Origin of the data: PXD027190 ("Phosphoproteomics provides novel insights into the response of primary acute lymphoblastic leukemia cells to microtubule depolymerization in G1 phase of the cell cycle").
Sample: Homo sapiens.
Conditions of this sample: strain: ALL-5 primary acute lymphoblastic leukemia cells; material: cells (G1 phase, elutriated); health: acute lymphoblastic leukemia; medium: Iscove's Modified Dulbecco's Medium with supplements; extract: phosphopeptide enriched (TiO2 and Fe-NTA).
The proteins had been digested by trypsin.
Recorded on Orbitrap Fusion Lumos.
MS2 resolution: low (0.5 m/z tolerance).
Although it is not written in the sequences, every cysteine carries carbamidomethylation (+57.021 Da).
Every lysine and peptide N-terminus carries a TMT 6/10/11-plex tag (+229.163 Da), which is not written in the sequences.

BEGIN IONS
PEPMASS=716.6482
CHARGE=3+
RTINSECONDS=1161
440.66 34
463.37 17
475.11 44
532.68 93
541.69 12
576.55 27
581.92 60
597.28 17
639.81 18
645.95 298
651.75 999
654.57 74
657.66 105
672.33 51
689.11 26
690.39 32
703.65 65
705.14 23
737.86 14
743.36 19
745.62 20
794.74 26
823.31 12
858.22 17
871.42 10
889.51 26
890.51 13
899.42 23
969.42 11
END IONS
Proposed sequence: KYES[Phospho]DEDS[Phospho]LGSSGR (prob. 0.85); or KY[Phospho]ESDEDS[Phospho]LGSSGR (prob. 0.10)
The site of the modification is ambiguous.
Chemical formula: C77[13C]8H138N20[15N]2O38P2; Intensity explained: 31%; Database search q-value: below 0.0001; Source protein: Eukaryotic elongation factor 2 kinase (EEF2K, O00418); Residues: 467-480; Measured neutral mass: 2146.923 Da; Order not fixed by the main ion series: K1-E6, L9-R14
Marked peaks, taking the likeliest candidate:
576.55,y6
743.36,y7
645.95,b6++
703.65,b7++
889.51,y9-H3PO4
475.11,b4-H3PO4++
532.68,b5-H3PO4++
654.57,b7-H3PO4++
794.74,b9-H3PO4++
890.51,y9-H3PO4 iso1